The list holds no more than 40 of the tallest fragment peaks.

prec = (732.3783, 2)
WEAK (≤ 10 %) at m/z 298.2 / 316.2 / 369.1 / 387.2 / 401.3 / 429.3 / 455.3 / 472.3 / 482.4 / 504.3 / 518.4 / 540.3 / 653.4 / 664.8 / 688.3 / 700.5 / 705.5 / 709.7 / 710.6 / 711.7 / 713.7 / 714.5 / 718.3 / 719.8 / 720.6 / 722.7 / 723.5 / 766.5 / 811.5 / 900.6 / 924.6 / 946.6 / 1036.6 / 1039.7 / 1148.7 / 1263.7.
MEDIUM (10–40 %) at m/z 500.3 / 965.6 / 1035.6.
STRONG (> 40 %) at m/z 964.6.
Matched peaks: 964.6 (y8); 1035.6 (y9); 500.3 (b5); 965.6 (y8 13C); 472.3 (a5); 653.4 (y5); 316.2 (b3); 482.4 (b5-H2O); 401.3 (a4); 540.3 (y4); 1036.6 (y9 13C); 924.6 (b9); 811.5 (b8); 429.3 (b4); 1148.7 (y10); 298.2 (b3-H2O); 946.6 (y8-H2O); 1263.7 (y11); 1039.7 (b10); 766.5 (y6); 518.4 (y9^2)
First choice: LSDIAPTILDM[Oxidation]MK (50%); or LSDIAPTILDMM[Oxidation]K (45%)
The peaks do not settle the modification site.
Protein match: 2,3-bisphosphoglycerate-independent phosphoglycerate mutase (gpmI, Q181T7)
Residues: 483-495
Precursor neutral mass: 1462.742 Da

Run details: This sample is of Clostridioides difficile 630 origin. Cytosolic protein from sonicated cells, 14N sample mixed 1:1 with 15N heavy standard, SDS-PAGE with 10 gel slices, in-gel trypsin digestion, iRT peptides; nanoLC C18 80 min gradient, LTQ Orbitrap Velos Pro, top-20 DDA. Conditions of this sample: strain: 630Δerm; material: cells; extract: cytosolic protein fraction; medium: brain heart infusion (BHI) complex medium; time: late exponential phase; internal standard: 15N-labelled cells grown on 15N-CDCM. Proteins were subjected to digestion with trypsin. Fragment spectra were generated by CID and measured on LTQ Orbitrap Velos. The fragment scans are low resolution (about ±0.5 m/z).